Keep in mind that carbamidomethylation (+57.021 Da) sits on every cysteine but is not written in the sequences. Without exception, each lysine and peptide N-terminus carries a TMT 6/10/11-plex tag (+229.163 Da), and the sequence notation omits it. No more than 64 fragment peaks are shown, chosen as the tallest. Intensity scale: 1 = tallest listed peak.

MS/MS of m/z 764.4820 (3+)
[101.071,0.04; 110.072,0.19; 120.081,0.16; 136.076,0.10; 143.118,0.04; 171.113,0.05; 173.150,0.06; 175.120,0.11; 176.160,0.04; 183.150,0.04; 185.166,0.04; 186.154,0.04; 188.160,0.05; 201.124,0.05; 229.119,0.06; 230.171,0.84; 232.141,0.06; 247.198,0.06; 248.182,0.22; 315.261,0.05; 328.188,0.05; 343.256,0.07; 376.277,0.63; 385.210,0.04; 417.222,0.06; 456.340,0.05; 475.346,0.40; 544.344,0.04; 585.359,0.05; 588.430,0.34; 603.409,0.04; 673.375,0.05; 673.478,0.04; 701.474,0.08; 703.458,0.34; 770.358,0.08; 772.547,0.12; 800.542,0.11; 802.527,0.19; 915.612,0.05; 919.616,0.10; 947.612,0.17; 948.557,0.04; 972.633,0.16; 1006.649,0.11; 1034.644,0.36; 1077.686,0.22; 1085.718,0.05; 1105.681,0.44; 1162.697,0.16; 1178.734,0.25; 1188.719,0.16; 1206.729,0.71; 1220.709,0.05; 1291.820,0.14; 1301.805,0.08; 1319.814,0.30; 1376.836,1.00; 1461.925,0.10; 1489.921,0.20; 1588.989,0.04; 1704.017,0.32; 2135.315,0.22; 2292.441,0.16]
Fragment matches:
- 376.277: y1
- 475.346: y2
- 588.430: y3
- 703.458: y4
- 802.527: y5
- 915.612: y6
- 972.633: y7
- 1085.718: y8
- 701.474: b3
- 800.542: b4
- 947.612: b5
- 1034.644: b6
- 1105.681: b7
- 1206.729: b8
- 1319.814: b9
- 1376.836: b10
- 1489.921: b11
- 1588.989: b12
- 1704.017: b13
- 544.344: b7-H2O++
- 1188.719: b8-H2O
- 1301.805: b9-H2O
- 673.478: a3
- 772.547: a4
- 919.616: a5
- 1006.649: a6
- 1077.686: a7
- 1178.734: a8
- 1291.820: a9
- 1461.925: a11
- 143.118: internal LG-CO
- 171.113: internal LG
- 201.124: internal DI-CO
- 229.119: internal DI
- 328.188: internal LVD
- 385.210: internal GLVD
- 120.081: imm F
- 230.171: whole tag
Best match: GGKVFSATLGLVDIVK (confidence 99%)
Modifications: only the fixed ones
Theoretical neutral mass: 2290.4233 Da
Precursor error: +0.4 ppm
Explained intensity: 80%
Backbone bonds with an ion: 13 of 15
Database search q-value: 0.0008
Protein's organism: Homo sapiens
Residues the ladder does not order: G1-K3

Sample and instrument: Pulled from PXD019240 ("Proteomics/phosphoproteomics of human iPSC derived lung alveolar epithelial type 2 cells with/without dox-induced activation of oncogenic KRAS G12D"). The sample material stems from Homo sapiens. Experimental condition: strain: iPSC line with NKX2-1 GFP and SFTPC tdTomato reporters; material: iPSC-derived alveolar epithelial type 2 cells; genotype: doxycycline-inducible KRAS G12D in AAVS1; extract: whole proteome; tmt mix: doxycycline vs vehicle. Digestion enzyme: trypsin. Run on Q Exactive HF-X. Processing: isotope clusters collapsed and converted to charge 1; other peaks left as measured.